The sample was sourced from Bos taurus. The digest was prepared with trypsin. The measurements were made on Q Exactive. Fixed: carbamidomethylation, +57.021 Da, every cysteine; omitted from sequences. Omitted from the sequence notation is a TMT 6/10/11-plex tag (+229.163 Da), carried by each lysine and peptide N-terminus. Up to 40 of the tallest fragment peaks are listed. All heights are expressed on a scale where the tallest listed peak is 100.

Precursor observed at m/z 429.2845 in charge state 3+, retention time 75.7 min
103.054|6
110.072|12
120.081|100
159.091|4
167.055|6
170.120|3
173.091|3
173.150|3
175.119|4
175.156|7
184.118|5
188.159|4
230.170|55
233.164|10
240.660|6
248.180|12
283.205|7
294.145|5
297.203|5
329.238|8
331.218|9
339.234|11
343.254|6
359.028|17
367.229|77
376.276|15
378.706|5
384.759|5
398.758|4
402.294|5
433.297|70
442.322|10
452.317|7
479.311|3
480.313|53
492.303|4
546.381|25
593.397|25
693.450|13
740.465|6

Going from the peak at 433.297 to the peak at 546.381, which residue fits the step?
The residue matching the gap of 113.084 is leucine or isoleucine (L/I), residue mass 113.084.

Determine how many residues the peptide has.
A total of 7 residues.

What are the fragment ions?
imm H at 110.072, imm F at 120.081, b1++ at 184.118, intact tag at 230.170, b2++ at 240.660, b3++ at 297.203, a1+ at 339.234, b1+ at 367.229, y1+ at 376.276, y2+ at 433.297, a2+ at 452.317, b2+ at 480.313, y3+ at 546.381, b3+ at 593.397, y4+ at 693.450, b4+ at 740.465

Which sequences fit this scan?
HILFLGK, probability 99%

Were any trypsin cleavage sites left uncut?
No site was missed.